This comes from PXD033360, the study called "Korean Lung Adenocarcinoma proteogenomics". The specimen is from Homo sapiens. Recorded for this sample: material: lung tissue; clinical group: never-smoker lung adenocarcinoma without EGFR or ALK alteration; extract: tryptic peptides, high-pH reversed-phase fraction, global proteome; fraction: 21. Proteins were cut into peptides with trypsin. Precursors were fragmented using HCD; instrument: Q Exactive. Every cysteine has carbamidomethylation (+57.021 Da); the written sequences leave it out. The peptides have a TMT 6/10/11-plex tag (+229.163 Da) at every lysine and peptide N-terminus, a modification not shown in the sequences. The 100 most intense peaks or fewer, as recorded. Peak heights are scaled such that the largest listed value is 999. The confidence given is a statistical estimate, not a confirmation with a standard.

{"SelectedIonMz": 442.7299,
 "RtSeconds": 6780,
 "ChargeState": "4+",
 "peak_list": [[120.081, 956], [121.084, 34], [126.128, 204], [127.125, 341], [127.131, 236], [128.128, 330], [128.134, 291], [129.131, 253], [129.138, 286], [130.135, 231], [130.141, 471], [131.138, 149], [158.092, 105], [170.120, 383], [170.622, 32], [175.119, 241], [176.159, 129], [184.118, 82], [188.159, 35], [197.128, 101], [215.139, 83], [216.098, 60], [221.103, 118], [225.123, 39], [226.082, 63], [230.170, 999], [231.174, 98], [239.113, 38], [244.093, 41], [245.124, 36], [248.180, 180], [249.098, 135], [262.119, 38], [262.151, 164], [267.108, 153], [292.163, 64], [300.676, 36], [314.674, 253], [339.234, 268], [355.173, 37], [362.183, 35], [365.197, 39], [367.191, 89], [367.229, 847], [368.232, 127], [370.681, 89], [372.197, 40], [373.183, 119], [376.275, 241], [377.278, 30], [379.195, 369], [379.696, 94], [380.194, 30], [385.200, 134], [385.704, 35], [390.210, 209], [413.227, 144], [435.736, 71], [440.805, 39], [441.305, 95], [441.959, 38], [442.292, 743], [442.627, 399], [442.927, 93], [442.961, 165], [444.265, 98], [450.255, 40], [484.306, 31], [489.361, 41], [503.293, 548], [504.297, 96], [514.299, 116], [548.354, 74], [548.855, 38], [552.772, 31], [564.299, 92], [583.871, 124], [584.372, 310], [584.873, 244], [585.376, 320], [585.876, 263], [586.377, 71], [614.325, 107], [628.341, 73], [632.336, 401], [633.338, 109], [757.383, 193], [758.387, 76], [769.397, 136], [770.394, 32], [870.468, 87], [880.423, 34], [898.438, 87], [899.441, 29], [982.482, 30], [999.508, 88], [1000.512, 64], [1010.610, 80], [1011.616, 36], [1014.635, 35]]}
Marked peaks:
ion	m/z
tag ion	230.170
immonium F	120.081
b1	367.229
y4	503.293
reporter ion	130.141
y5	632.336
b4^2	379.195
reporter ion	127.125
reporter ion	128.128
reporter ion	128.134
reporter ion	129.138
a1	339.234
b3^2	314.674
reporter ion	129.131
y1	175.119
reporter ion	127.131
reporter ion	130.135
y3	390.210
reporter ion	126.128
b4	757.383
y2	262.151
int(EH)	267.108
reporter ion	131.138
y6	769.397
int(EH-H2O)	249.098
y6^2	385.200
b1+i	368.232
y3-NH3	373.183
b2	514.299
y5+i	633.338
y5-H2O	614.325
y1-NH3	158.092
tag ion+i	231.174
y4+i	504.297
b4^2+i	379.696
b4-NH3^2	370.681
b6	999.508
b5	870.468
y7	898.438
b1^2	184.118
b4+i	758.387
b3	628.341
b5^2	435.736
b6+i	1000.512
int(NE-H2O)	226.082
int(QS)	216.098
int(NE)	244.093
y3-H2O	372.197
int(FN)	262.119
int(EH-CO)	239.113
y2-NH3	245.124
int(LEH-H2O)	362.183
y6^2+i	385.704
y7-H2O	880.423
immonium F+i	121.084
y6+i	770.394
int(LEH)	380.194
b6-NH3	982.482
y7+i	899.441
Sequence: HFNELEHELQSR
Conf.: secure
Alternative assignments: -
Chemical formula: C74[13C]4H119N22[15N]O24
Precursor error: +0.1 ppm
Bond coverage: 11 of 11
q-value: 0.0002
Taxon: Homo sapiens
Precursor neutral mass: 1766.890 Da